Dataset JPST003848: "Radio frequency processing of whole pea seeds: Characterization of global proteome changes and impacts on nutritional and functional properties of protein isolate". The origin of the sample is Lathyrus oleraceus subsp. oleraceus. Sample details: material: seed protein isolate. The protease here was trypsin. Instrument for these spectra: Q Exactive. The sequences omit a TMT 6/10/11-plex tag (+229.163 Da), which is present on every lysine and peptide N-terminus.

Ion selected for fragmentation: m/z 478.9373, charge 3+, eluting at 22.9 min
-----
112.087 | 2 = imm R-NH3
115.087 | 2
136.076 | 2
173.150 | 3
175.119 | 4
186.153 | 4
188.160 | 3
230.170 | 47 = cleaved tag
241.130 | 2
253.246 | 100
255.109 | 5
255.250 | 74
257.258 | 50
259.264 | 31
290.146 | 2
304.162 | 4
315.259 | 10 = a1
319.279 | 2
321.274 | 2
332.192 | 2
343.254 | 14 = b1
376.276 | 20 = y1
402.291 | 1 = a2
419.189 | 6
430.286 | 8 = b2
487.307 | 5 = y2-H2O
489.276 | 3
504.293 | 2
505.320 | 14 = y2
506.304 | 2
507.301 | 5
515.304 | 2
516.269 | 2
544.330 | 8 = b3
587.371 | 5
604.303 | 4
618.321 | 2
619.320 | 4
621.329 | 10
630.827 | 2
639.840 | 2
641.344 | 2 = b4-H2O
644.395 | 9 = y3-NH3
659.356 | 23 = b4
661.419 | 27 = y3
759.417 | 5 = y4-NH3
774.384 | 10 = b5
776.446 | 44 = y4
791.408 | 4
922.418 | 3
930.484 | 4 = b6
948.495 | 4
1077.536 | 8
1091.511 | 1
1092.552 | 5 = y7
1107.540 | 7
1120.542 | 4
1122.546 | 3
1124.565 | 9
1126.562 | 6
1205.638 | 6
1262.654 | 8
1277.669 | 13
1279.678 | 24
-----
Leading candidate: LSNDDREK
How sure: high
Modifications: only the fixed ones
Cleavages seen: 7 of 7
Organism: Pisum sativum
Order not shown by the fragments: none